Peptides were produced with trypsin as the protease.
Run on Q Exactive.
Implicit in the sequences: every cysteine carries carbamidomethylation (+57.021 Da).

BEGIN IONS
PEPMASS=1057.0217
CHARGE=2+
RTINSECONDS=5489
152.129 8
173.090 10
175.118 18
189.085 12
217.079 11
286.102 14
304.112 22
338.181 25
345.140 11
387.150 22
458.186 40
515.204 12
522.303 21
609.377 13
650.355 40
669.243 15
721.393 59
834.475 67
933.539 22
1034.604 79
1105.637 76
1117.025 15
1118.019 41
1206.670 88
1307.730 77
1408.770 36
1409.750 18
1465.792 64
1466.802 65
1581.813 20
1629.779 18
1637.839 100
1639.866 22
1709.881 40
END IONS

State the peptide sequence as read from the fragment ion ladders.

Precursor (2+) at m/z 1057.0217: neutral mass 2112.029 Da.

y series, C-terminal end first, starting from the mass of water plus a proton (19.018):
y1 175.118: +156.100 = R
y2 338.181: +163.063 = Y
y4 522.303: +184.122 = possibly A + L/I
y5 650.355: +128.052 = Q
y6 721.393: +71.038 = A
y7 834.475: +113.082 = L/I
y8 933.539: +99.064 = V
y9 1034.604: +101.065 = T
y10 1105.637: +71.033 = A
y11 1206.670: +101.033 = T
y12 1307.730: +101.060 = T
y13 1408.770: +101.040 = T
y14 1465.792: +57.022 = G
y16 1637.839: +172.047 = possibly D + G
Spacing between the final y ion and MH+: 475.20 = an unassigned stretch

b ladder from the N-terminus, baseline proton = 1.007:
b2 189.085: +188.078 = possibly G + M, or S + T
b3 304.112: +115.027 = D

Given the precursor mass, the b ion at 304.112 and the y ion at 1637.839 break bonds that are 172.09 apart: possibly A + T

So far the sequence reads <gap 188.078>D<gap 172.09><gap 172.047>GTTTATVLAQ<gap 184.122>YR, with masses in place of the unread parts. I and L are not distinguished.

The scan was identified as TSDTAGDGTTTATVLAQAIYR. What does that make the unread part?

The gap of 188.078 is TS, calculated 188.080.
The gap of 172.09 is TA, calculated 172.085.
The gap of 172.047 is GD, calculated 172.048.
The gap of 184.122 is AI, calculated 184.121.
The whole peptide comes to 2112.033 Da, against 2112.029 measured.

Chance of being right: 99%
Annotation: internal-TA (173.090) | y1+ (175.118) | b2+ (189.085) | internal-DT (217.079) | b3-H2O+ (286.102) | b3+ (304.112) | y2+ (338.181) | internal-DTAG (345.140) | b4-H2O+ (387.150) | b5-H2O+ (458.186) | b6-H2O+ (515.204) | y4+ (522.303) | y5+ (650.355) | y6+ (721.393) | y7+ (834.475) | y8+ (933.539) | y9+ (1034.604) | y10+ (1105.637) | y11+ (1206.670) | y12+ (1307.730) | y13+ (1408.770) | y14+ (1465.792) | y14+ iso1 (1466.802) | y16+ (1637.839)